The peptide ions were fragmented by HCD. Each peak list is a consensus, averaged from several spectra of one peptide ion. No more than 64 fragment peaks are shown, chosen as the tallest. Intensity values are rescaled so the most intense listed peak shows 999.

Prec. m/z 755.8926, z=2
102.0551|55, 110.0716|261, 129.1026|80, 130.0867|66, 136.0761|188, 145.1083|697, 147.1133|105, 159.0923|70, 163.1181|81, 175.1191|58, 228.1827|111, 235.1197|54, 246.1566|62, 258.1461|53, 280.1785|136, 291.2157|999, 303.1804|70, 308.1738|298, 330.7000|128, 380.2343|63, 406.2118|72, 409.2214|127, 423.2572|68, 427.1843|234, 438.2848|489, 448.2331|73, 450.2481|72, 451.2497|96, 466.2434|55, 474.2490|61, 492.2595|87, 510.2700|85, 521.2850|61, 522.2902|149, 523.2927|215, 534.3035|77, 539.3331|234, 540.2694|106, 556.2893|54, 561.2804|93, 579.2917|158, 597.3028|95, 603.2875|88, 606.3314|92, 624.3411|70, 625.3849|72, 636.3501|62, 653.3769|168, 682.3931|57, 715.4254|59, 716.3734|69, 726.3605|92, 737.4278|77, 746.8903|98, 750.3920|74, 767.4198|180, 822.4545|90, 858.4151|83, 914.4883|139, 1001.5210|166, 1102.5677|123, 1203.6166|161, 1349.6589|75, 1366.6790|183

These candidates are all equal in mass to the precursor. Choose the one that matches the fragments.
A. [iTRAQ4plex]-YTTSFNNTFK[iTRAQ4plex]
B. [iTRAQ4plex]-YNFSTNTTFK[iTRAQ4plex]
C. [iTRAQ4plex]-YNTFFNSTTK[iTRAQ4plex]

Best fit: A
b and y ions matched to peaks: 14 for A, 5 for B and 3 for C.

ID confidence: firm
Interpreted peaks:
ion	m/z
y1	291.2157
y2	438.2848
y3	539.3331
y4	653.3769
y5	767.4198
y6	914.4883
y7	1001.5210
y8	1102.5677
y9	1203.6166
b1	308.1738
b2	409.2214
b3	510.2700
b4	597.3028
b6	858.4151
y4-NH3	636.3501
y5-NH3	750.3920
b3-H2O	492.2595
b4-H2O	579.2917
b5-H2O	726.3605
a1	280.1785
parent-H2O^2+	746.8903
immonium Y	136.0761
intact tag	145.1083